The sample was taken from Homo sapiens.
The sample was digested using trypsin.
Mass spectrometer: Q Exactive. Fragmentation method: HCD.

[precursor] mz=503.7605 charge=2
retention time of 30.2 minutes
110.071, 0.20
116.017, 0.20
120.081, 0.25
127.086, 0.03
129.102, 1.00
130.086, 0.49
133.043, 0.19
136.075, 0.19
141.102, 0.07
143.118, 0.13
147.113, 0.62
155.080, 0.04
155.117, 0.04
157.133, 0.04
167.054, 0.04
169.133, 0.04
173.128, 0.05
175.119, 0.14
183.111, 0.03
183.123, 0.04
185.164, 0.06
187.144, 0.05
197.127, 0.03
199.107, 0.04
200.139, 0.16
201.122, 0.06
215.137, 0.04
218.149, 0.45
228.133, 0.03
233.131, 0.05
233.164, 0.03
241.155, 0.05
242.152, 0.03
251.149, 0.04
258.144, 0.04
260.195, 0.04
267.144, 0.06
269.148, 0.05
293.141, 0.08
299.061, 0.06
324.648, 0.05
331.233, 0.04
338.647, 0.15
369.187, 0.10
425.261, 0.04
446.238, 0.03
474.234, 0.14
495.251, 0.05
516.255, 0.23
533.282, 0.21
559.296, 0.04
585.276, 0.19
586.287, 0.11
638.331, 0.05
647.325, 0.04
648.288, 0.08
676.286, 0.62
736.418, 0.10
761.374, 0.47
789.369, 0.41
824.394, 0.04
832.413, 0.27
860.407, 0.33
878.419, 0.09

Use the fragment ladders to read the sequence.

For the precursor at m/z 503.7605 in charge state 2+, the neutral mass is 1005.506 Da.

y series, C-terminal residue first, counted from water plus a proton (19.018):
y1 147.113: +128.095 = K
y2 218.149: +71.036 = A
y3 331.233: +113.084 = L/I
y5 638.331: +307.098 = a mass that would fit C(+57.02) + F
y ion 824.394: +186.063 = a mass that would fit W, or A + D, or E + G
Final y -> MH+: 182.12 = R with the terminal +26.02

Beginning at a proton (1.007), read the b ions from the N-terminus:
b1 183.123: +182.116 = R with the terminal +26.02
b ion 369.187: +186.064 = a mass that would fit W, or A + D, or E + G
b ion 516.255: +147.068 = F
b ion 676.286: +160.031 = C(+57.02)
b ion 789.369: +113.083 = L/I
b ion 860.407: +71.038 = A
Last b ion to MH+ minus water: 128.10 = K

Reading, N- to C-terminus: [Delta:H(2)C(2)]-R[186.064]FC[Carbamidomethyl]LAK (unresolved stretches are given as masses). Each L may be isoleucine.

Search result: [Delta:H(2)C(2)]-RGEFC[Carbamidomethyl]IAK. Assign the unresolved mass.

The gap of 186.064 is GE, calculated 186.064.
Peptide mass: 1005.507 Da (calculated).

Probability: 0.90
Annotation: 129.10 = y1-H2O+, 676.29 = b5+, 147.11 = y1+, 130.09 = y1-NH3+, 761.37 = a6+, 218.15 = y2+, 789.37 = b6+, 860.41 = b7+, 832.41 = a7+, 120.08 = immonium F, 516.26 = b4+, 133.04 = immonium C(cam), 200.14 = y2-H2O+, 338.65 = b5++, 474.23 = y4-NH3+, 369.19 = b3+, 648.29 = a5+, 201.12 = y2-NH3+, 638.33 = y5+, 495.25 = parent-NH3++, 824.39 = y7+, 183.12 = b1+, 331.23 = y3+